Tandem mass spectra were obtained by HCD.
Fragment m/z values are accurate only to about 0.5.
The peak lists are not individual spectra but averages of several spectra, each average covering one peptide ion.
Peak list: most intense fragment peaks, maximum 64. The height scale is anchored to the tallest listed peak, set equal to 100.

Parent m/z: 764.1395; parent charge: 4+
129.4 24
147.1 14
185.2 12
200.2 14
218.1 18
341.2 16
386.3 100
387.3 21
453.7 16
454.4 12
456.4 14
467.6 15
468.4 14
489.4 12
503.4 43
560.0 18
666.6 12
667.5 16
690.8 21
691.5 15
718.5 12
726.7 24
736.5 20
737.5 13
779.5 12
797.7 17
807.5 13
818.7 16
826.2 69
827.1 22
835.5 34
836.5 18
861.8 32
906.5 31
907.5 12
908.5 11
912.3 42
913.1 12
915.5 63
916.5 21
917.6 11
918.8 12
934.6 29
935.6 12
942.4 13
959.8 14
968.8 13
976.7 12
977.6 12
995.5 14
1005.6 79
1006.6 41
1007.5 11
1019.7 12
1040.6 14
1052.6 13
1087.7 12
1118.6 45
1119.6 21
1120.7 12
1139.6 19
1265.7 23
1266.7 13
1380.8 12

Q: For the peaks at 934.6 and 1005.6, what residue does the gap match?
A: Observed difference: 71.0. Matching residue: alanine (A). Residue mass: 71.0.

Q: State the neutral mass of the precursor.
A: By the relation M = (m/z − 1.00728) × 4, M is 3052.529 Da.

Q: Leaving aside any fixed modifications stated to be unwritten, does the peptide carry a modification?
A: No.

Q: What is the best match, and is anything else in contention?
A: FGREDMVVALLTAGAAAGALSHPTSEDPAAK
Confidence: 0.99

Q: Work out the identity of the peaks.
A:
147.1 y1
218.1 y2
386.3 y4
915.5 y9
1052.6 y10
1139.6 y11
1380.8 y14
726.7 y15(2+)
797.7 y17(2+)
826.2 y18(2+)
861.8 y19(2+)
912.3 y20(2+)
968.8 y21(2+)
736.5 b6
835.5 b7
934.6 b8
1005.6 b9
503.4 b9(2+)
1118.6 b10
560.0 b10(2+)
200.2 y2-H2O
906.5 a8
387.3 y4 isotope
836.5 b7 isotope
935.6 b8 isotope
1006.6 b9 isotope
1119.6 b10 isotope

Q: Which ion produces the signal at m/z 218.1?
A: Peak at m/z 218.1, assigned y2: the last 2 residues (AK), charge 1+.